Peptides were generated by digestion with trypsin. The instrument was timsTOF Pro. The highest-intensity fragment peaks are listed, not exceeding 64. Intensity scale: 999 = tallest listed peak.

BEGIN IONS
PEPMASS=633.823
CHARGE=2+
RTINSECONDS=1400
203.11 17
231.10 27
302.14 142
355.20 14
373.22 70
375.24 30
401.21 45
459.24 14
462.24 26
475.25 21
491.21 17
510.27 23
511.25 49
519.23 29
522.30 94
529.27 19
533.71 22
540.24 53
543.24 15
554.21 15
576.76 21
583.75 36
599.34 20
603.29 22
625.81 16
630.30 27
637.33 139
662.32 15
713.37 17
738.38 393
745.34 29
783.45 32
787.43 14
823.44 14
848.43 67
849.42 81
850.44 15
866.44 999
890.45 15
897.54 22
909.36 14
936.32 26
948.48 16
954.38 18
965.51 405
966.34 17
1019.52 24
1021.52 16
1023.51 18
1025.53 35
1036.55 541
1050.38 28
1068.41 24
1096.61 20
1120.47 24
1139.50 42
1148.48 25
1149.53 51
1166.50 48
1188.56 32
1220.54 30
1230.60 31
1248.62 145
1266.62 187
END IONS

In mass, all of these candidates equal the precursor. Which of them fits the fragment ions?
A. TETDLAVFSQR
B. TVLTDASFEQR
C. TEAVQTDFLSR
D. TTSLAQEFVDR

C.

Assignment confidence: 99%
Peaks accounted for: 866.44 [y7], 1036.55 [y9], 965.51 [y8], 738.38 [y6], 302.14 [b3], 637.33 [y5], 522.30 [y4], 849.42 [y7-NH3], 848.43 [y7-H2O], 511.25 [b5-H2O], 401.21 [b4], 375.24 [y3], 745.34 [b7], 630.30 [b6], 231.10 [b2], 1019.52 [y9-NH3], 529.27 [b5], 948.48 [y8-NH3]